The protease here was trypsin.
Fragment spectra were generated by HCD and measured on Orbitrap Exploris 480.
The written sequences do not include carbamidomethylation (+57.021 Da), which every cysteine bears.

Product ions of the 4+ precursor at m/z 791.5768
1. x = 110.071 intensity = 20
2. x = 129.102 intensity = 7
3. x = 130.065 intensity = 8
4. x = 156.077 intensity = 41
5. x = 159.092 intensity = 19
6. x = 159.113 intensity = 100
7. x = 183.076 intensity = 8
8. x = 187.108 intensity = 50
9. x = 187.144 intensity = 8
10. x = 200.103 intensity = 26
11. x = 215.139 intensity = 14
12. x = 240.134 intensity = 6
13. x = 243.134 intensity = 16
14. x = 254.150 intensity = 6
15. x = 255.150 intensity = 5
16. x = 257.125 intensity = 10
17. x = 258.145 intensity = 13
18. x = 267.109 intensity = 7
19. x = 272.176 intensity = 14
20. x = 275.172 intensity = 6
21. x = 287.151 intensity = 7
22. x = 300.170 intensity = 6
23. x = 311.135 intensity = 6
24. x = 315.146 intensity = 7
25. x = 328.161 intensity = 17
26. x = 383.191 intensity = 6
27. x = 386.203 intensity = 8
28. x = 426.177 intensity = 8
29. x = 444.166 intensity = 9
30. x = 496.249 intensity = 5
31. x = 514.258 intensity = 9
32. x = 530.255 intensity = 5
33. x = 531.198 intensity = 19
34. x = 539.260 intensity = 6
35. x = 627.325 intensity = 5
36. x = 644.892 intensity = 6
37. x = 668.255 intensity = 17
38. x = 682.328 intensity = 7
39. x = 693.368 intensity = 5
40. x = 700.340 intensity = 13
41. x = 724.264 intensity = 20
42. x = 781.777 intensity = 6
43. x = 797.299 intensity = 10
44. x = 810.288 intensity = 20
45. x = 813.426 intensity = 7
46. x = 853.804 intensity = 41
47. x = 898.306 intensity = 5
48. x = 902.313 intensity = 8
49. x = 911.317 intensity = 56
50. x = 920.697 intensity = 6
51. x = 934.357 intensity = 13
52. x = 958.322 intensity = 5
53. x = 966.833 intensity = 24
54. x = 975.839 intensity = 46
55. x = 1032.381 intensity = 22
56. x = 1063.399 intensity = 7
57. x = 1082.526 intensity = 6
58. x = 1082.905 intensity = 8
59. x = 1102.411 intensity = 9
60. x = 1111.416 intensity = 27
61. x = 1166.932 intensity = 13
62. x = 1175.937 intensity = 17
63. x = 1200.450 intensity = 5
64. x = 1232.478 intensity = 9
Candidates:
  SVAQQWLEGTLEDSGDSCHEHEHSCQH (confident)
PTMs: only the fixed ones | Formula: C128H187N41O50S2 | Intensity explained: 89% | Bond coverage: 23 of 26
Peak annotations: 110.071 [imm H]; 156.077 [y1]; 159.092 [imm W]; 159.113 [a2]; 187.108 [b2]; 187.144 [int TL-CO]; 200.103 [int AQ]; 215.139 [int TL]; 240.134 [b3-H2O]; 243.134 [int LE]; 257.125 [int QQ]; 258.145 [b3]; 267.109 [y2-NH3]; 272.176 [int WL-CO]; 287.151 [int QW-CO]; 300.170 [int WL]; 315.146 [int QW]; 328.161 [int AQQ]; 386.203 [b4]; 444.166 [y3]; 496.249 [b5-H2O]; 514.258 [b5]; 531.198 [y4]; 668.255 [y5]; 682.328 [b6-H2O]; 700.340 [b6]; 724.264 [y11++]; 781.777 [y12++]; 797.299 [y6]; 810.288 [y13++]; 813.426 [b7]; 853.804 [y14++]; 902.313 [y15-H2O++]; 911.317 [y15++]; 934.357 [y7]; 966.833 [y16-H2O++]; 975.839 [y16++]; 1032.381 [y17++]; 1063.399 [y8]; 1082.526 [b10-H2O]; 1082.905 [y18++]; 1102.411 [y19-H2O++]; 1111.416 [y19++]; 1166.932 [y20-H2O++]; 1175.937 [y20++]; 1200.450 [y9]; 1232.478 [y21++]